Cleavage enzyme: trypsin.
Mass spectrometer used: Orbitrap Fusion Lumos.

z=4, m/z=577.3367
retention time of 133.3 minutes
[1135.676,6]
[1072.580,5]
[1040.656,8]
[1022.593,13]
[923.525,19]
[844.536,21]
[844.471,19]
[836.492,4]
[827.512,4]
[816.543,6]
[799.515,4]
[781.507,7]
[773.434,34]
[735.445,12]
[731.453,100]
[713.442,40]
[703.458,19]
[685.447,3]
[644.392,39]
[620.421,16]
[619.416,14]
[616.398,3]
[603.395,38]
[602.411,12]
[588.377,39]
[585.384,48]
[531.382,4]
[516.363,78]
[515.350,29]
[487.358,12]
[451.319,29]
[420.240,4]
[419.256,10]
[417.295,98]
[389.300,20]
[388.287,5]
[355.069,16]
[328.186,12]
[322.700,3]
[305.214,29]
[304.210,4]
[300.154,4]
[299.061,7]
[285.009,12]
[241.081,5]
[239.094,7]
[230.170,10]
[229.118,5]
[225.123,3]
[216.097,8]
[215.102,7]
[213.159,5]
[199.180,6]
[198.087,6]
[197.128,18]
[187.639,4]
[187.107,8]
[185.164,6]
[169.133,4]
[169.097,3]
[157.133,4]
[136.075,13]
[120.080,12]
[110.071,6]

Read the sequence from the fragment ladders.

The 4+ precursor at m/z 577.3367 corresponds to a neutral mass of 2305.318 Da.

The y series is read from the C-terminus and starts from water plus a proton (19.018):
y1 451.319: +432.301 = K(+304.21)
y2 588.377: +137.058 = H
y3 735.445: +147.068 = F
y4 836.492: +101.047 = T
y5 923.525: +87.033 = S
y6 1022.593: +99.068 = V
y7 1135.676: +113.083 = L/I
Remaining mass between the last y ion and MH+: 1170.65 = an unresolved gap

Take a proton (1.007) as the start and read the b series from the N-terminus:
b2 515.350: +514.343 = a gap (could be L/I + P, after taking off the terminal +304.21, in either order)
b3 644.392: +129.042 = E
b4 773.434: +129.042 = E
b5 844.471: +71.037 = A
b7 1072.580: +228.109 = a gap (could be D + L/I, or E + V, or M + P, in either order)

Given the precursor mass, the b ion at 1072.580 and the y ion at 1135.676 break bonds that are 99.08 apart: V

The steps fix <514.343>EEA<228.109>VLVSTFHK(tmtpro), where a mass stands for residues that they leave open. Any L could be I.

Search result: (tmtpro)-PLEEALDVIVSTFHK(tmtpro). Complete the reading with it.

(tmtpro)-PL accounts for the 514.343 gap (calc. 514.344).
LD accounts for the 228.109 gap (calc. 228.111).
Calculated mass 2305.318 Da; observed 2305.318 Da.

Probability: 99%
Assignments: {"110.071": "imm. H", "120.080": "imm. F", "300.154": "int(ALD)", "305.214": "whole tag", "328.186": "int(LDV)", "451.319": "y1", "487.358": "a2", "515.350": "b2", "588.377": "y2", "616.398": "a3", "644.392": "b3", "735.445": "y3", "773.434": "b4", "836.492": "y4", "844.471": "b5", "923.525": "y5", "1022.593": "y6", "1072.580": "b7", "1135.676": "y7"}